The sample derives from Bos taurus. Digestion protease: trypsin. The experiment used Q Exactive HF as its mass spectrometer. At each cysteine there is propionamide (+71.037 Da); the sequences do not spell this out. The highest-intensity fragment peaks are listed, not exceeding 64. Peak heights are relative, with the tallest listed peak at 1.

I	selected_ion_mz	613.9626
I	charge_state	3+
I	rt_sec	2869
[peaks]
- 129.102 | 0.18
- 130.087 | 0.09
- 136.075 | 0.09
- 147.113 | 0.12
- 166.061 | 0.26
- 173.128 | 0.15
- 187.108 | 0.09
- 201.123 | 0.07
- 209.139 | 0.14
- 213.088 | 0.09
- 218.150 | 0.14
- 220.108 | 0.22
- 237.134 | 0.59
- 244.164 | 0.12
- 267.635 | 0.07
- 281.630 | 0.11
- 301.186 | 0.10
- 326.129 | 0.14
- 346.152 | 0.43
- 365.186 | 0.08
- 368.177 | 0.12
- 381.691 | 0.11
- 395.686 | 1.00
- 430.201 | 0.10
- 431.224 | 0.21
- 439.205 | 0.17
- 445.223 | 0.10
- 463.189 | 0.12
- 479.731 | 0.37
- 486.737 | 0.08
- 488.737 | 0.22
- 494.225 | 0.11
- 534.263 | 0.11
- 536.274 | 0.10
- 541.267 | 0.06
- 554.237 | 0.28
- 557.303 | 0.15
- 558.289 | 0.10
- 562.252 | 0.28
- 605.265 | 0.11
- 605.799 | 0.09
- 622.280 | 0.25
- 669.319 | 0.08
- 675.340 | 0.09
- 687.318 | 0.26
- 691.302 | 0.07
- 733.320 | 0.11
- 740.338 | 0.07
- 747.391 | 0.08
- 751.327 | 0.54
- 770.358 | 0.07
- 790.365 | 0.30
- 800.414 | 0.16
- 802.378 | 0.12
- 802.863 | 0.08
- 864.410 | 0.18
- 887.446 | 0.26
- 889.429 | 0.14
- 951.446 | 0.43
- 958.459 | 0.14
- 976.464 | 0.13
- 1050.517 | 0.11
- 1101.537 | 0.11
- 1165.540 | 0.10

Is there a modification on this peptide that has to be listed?
Yes, list oxidation on M14.

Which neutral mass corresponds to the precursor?
Using (m/z − 1.00728) × 3, the mass is 1838.866 Da.

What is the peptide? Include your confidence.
{"VHMGHLDVSLEQEM(+15.99)AK": "very high"}

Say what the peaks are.
y1-H2O	129.10
y1-NH3	130.09
y1	147.11
int(VS)	187.11
y2-NH3	201.12
a2	209.14
y2	218.15
b2	237.13
b5^2+	281.63
y3-CH4SO	301.19
int(HMG)	326.13
y3	365.19
b3	368.18
b7^2+	395.69
b8^2+	445.22
int(HMGH)	463.19
b9-H2O^2+	479.73
b9^2+	488.74
y4	494.23
a5	534.26
b10-H2O^2+	536.27
y5-CH4SO	558.29
b5	562.25
y5-NH3	605.27
y5	622.28
b6	675.34
y6-H2O	733.32
y6	751.33
b7	790.37
y7-CH4SO	800.41
y14^2+	802.38
b14-H2O^2+	802.86
y7	864.41
y8-CH4SO	887.45
b8	889.43
y8	951.45
b9-H2O	958.46
b9	976.46
y9	1050.52
y10-CH4SO	1101.54
y10	1165.54

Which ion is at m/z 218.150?
m/z 218.150: y2, the last 2 residues (AK), charge 1+.

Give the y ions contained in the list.
y1, y2, y3, y4, y5, y6, y7, y8, y9, y10 and y14.

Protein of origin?
Acetyl-coenzyme A synthetase (ACSS1, A4FUC5), residues 244 to 259 (other genes whose proteins hold it: 1).

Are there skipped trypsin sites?
No.